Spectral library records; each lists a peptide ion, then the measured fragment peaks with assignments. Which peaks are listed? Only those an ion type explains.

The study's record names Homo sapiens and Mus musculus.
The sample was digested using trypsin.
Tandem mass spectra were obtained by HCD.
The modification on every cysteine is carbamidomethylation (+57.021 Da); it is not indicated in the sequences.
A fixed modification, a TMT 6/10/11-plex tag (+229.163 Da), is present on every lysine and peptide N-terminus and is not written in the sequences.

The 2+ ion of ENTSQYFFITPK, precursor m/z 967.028
120.080, 8% = imm. F
136.075, 4% = imm. Y
230.169, 63% = whole tag
331.216, 19% = a1
359.212, 17% = b1
376.274, 27% = y1
473.255, 9% = b2
473.327, 100% = y2
546.308, 9% = a3
574.297, 7% = b3
574.376, 25% = y3
661.332, 11% = b4
687.456, 8% = y4
761.398, 6% = a5
771.384, 7% = b5-H2O
789.391, 34% = b5
834.521, 8% = y5
924.459, 8% = a6
952.450, 35% = b6
958.510, 6% = prec-NH3++
981.594, 5% = y6
1071.530, 8% = a7
1099.520, 34% = b7
1218.595, 6% = a8
1229.559, 4% = b8-NH3
1246.588, 30% = b8
1359.671, 16% = b9
1460.712, 9% = b10
Estimated confidence: 99%

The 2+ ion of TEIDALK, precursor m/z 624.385
230.170, 100% = whole tag
303.223, 8% = a1
331.218, 13% = b1
376.275, 77% = y1
432.267, 7% = a2
460.258, 26% = b2
489.359, 27% = y2
543.366, 5% = y3-NH3
560.396, 74% = y3
573.342, 12% = b3
615.378, 15% = prec-H2O++
675.421, 16% = y4
688.369, 51% = b4
759.405, 24% = b5
788.507, 12% = y5
872.487, 16% = b6
917.546, 9% = y6
Estimated confidence: 99%

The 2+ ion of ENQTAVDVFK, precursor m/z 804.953
230.170, 100% = whole tag
243.110, 3% = internal NQ
331.218, 20% = a1
359.213, 35% = b1
376.276, 46% = y1
445.264, 7% = a2
473.256, 25% = b2
523.345, 37% = y2
573.321, 20% = a3
601.315, 30% = b3
622.413, 53% = y3
684.354, 4% = b4-H2O
702.363, 29% = b4
737.440, 32% = y4
745.405, 7% = a5
755.389, 7% = b5-H2O
756.376, 4% = b5-NH3
773.401, 35% = b5
795.946, 8% = prec-H2O++
796.443, 22% = prec-NH3++
836.508, 19% = y5
844.470, 6% = a6
872.468, 23% = b6
907.544, 16% = y6
969.483, 3% = b7-H2O
970.475, 8% = b7-NH3
987.495, 73% = b7
1008.594, 15% = y7
1058.570, 4% = a8
1086.563, 19% = b8
1119.621, 4% = y8-NH3
1136.649, 4% = y8
1233.636, 13% = b9
1250.694, 11% = y9
Estimated confidence: 99%

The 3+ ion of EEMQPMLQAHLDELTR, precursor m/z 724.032
110.071, 21% = imm. H
175.118, 15% = y1
201.104, 5% = internal PM-CO
229.099, 6% = internal PM
230.170, 27% = whole tag
251.150, 4% = internal HL
359.213, 11% = b1
389.252, 8% = y3
442.234, 16% = y7++
488.252, 25% = b2
518.292, 26% = y4
589.321, 8% = y10-H2O++
619.293, 38% = b3
633.319, 23% = y5
719.353, 10% = a4
729.377, 5% = y6-NH3
746.399, 29% = y6
747.353, 100% = b4
844.412, 5% = b5
883.461, 31% = y7
947.451, 11% = a6
954.498, 33% = y8
975.447, 27% = b6
1065.527, 10% = y9-NH3
1082.553, 14% = y9
1088.522, 13% = b7
1195.638, 17% = y10
1216.577, 9% = b8
1326.679, 6% = y11
1423.720, 9% = y12
Estimated confidence: 99%

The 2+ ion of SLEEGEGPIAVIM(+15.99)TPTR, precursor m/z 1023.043
175.118, 31% = y1
230.169, 100% = whole tag
259.139, 13% = y2-NH3
289.207, 25% = a1
317.202, 79% = b1
356.191, 36% = y3-NH3
373.218, 62% = y3
402.290, 25% = a2
430.286, 38% = b2
457.238, 27% = y4-NH3
474.265, 17% = y4
531.332, 19% = a3
557.300, 19% = y5-CH4SO
559.328, 57% = b3
660.374, 15% = a4
688.371, 35% = b4
745.389, 21% = b5
840.487, 14% = y8-CH4SO
846.437, 18% = a6
874.433, 39% = b6
931.452, 47% = b7
991.047, 13% = prec-CH4SO++
1050.622, 11% = y10-CH4SO
1051.630, 12% = y10-CH4SO M+1
1107.645, 24% = y11-CH4SO
1113.594, 16% = a9
1141.589, 17% = b9
1142.593, 19% = b9 M+1
1212.625, 26% = b10
1213.626, 27% = b10 M+1
1293.711, 17% = y13-CH4SO
1311.691, 11% = b11
Estimated confidence: 99%

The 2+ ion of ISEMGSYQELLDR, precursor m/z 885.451
112.087, 3% = imm. R-NH3
136.075, 8% = imm. Y
175.118, 48% = y1
230.169, 100% = whole tag
273.118, 8% = y2-NH3
315.259, 22% = a1
343.253, 26% = b1
430.286, 7% = b2
516.314, 10% = y4
531.332, 8% = a3
559.327, 13% = b3
690.361, 8% = b4
747.397, 6% = b5
816.414, 7% = b6-H2O
834.423, 17% = b6
997.484, 8% = b7
1080.534, 9% = y9
1211.566, 9% = y10
1254.582, 7% = b9
1427.658, 20% = y12
1595.782, 5% = b12
Estimated confidence: 99%